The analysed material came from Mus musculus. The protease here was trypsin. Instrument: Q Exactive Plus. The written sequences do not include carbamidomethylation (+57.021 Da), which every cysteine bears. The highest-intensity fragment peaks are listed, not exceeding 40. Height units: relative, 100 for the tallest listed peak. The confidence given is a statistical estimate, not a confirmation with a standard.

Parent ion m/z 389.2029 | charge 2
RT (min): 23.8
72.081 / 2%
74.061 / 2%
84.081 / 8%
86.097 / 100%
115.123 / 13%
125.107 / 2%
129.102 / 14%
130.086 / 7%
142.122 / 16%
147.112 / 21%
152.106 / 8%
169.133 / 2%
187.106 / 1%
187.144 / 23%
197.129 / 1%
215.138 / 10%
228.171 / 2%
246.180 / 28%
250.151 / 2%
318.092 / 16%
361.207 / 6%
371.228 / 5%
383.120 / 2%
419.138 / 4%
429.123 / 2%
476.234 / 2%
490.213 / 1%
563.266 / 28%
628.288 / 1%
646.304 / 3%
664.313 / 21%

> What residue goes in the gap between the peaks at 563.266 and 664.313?
They sit 101.047 apart, and that matches threonine (T) (residue mass 101.048).

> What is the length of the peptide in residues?
7 amino acid residues.

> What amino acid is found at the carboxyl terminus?
K = lysine.

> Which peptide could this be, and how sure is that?
LTSDDVK (99%)

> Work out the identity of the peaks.
72.081 [imm(V)]; 74.061 [imm(T)]; 84.081 [imm(K-NH3)]; 86.097 [imm(L/I)]; 129.102 [y1-H2O]; 130.086 [y1-NH3]; 147.112 [y1]; 187.144 [a2]; 197.129 [b2-H2O]; 215.138 [b2]; 228.171 [y2-H2O]; 246.180 [y2]; 318.092 [internal SDD]; 361.207 [y3]; 419.138 [internal TSDD]; 476.234 [y4]; 563.266 [y5]; 646.304 [y6-H2O]; 664.313 [y6]

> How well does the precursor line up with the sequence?
That is an error of -0.5 ppm, since the calculated m/z is 389.2031.

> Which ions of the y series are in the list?
y1, y2, y3, y4, y5 and y6.